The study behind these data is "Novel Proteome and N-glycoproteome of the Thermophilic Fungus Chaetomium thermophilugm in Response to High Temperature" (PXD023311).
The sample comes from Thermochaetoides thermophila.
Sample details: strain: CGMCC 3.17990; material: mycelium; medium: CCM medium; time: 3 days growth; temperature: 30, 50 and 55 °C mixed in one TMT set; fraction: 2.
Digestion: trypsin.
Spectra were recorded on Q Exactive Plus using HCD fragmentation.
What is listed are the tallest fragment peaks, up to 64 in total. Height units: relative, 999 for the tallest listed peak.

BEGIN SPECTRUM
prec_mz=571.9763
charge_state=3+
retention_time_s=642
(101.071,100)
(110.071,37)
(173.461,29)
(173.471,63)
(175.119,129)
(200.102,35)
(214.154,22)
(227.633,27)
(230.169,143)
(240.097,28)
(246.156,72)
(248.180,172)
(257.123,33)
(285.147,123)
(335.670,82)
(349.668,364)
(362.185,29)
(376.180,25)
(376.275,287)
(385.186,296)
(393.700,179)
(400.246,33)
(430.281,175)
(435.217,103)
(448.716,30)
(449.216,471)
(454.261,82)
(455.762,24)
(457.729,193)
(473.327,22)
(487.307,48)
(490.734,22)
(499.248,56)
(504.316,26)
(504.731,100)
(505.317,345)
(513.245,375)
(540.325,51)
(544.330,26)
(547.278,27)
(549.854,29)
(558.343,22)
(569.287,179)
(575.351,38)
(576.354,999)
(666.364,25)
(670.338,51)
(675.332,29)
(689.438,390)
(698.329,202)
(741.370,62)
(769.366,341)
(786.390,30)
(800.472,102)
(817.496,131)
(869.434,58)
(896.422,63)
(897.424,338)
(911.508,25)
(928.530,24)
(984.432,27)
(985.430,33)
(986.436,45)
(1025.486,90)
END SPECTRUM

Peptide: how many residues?
11 residues in total.

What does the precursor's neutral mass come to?
That works out to 1712.907 Da: (m/z − 1.00728) × 3.

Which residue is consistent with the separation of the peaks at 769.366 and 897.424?
They sit 128.058 apart, and that matches glutamine (Q) (residue mass 128.059).

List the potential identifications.
[TMT6plex]-SHDEAQQIAEK[TMT6plex]
Reliability: 99%

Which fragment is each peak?
576.354 y3, 449.216 b6++, 689.438 y4, 513.245 b7++, 349.668 b4++, 505.317 y2, 769.366 b5, 897.424 b6, 385.186 b5++, 376.275 y1, 698.329 b4, 569.287 b3, 230.169 cleaved tag, 817.496 y5, 285.147 b3++, 800.472 y5-NH3, 504.731 b7-NH3++, 101.071 imm(Q), 1025.486 b7, 454.261 b2, 741.370 a5, 869.434 a6, 670.338 a4, 487.307 y2-H2O, 110.071 imm(H), 200.102 internal AQ, 400.246 y5-H2O++, 257.123 internal QQ, 227.633 b2++, 376.180 b5-H2O++, 928.530 y6-NH3, 558.343 y3-H2O

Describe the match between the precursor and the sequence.
The error is -1.7 ppm relative to the theoretical m/z of 571.9772.

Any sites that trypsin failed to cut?
Zero.

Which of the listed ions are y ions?
y1, y2, y3, y4 and y5.